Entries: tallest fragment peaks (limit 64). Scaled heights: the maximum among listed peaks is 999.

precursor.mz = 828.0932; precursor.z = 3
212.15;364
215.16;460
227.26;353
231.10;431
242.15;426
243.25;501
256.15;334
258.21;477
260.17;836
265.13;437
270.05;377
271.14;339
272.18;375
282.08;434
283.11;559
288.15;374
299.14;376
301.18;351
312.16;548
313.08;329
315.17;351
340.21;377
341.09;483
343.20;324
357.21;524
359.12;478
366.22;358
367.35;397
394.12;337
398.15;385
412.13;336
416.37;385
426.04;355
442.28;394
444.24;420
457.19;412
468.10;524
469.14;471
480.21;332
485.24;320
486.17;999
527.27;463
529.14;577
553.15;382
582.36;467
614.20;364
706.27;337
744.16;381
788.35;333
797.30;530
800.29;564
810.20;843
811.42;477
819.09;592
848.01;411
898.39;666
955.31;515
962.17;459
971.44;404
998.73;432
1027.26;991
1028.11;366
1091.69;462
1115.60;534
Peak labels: y2 +LK (260.17) | y10 (1115.60) | y15++ (848.01) | y16++ +T (898.39) | y17++ +L (955.31) | y18++ +S (998.73) | y19++ +G (1027.26) | y20++ +E (1091.69) | b4 (301.18) | b9 (788.35)
Leading candidate: AAGTEGSLTTYEVSGADKIELELK
Assignment confidence: probable
Mods: none; Elemental formula: C107H176N26O41; Bond coverage: 8 of 23; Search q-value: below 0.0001; Precursor neutral mass: 2481.258 Da; Order taken from the database: A1-T4, T10-S14, G15-E22, L23-K24

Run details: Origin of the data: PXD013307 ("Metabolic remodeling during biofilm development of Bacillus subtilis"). The biological source of the sample is Bacillus subtilis subsp. subtilis NCIB 3610 = ATCC 6051 = DSM 10. Recorded for this sample: strain: NCIB 3610; material: pellicle biofilm cells; time: 28 h. Proteins were digested with trypsin. The fragments were produced by HCD. Fragments were measured at unit resolution, so match them within 0.5 m/z.